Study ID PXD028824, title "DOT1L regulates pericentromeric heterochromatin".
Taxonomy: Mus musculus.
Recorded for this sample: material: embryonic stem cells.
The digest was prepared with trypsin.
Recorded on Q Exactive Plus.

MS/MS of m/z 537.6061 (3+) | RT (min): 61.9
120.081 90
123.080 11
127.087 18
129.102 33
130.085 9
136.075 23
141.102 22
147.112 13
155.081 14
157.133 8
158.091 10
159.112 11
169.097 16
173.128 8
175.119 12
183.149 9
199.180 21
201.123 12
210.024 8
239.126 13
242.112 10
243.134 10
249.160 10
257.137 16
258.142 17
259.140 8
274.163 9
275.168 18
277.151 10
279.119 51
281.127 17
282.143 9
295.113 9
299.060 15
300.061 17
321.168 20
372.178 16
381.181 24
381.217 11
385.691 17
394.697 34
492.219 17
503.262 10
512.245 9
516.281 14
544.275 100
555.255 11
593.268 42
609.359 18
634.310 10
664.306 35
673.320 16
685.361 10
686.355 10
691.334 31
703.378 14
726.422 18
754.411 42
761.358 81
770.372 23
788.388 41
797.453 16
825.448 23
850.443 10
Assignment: M[Oxidation]KLNISFPATGC[Carbamidomethyl]QK
Estimated confidence: 99%
Modifications: oxidation on M1 and carbamidomethylation on C12
Chemical formula: C69H115N19O21S2
Calculated monoisotopic mass: 1609.7956 Da
Precursor error: +0.5 ppm
Matched intensity: 34%
Backbone bonds with an ion: 8 of 13
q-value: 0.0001
Source protein: Small ribosomal subunit protein eS6 (Rps6, P62754)
Stretches of unproven order: M1-N4, I5-S6, G11-C12
Interpreted peaks: imm. F = 120.081, y7 = 761.358, y5 = 593.268, y6 = 664.306, y1-H2O = 129.102, y7²⁺ = 381.181, y2 = 275.168, y4 = 492.219, y2-NH3 = 258.142, y7-H2O²⁺ = 372.178, b6 = 703.378, y1 = 147.112, b6-NH3 = 686.355, b6-H2O = 685.361, b4 = 503.262, b7 = 850.443, y1-NH3 = 130.085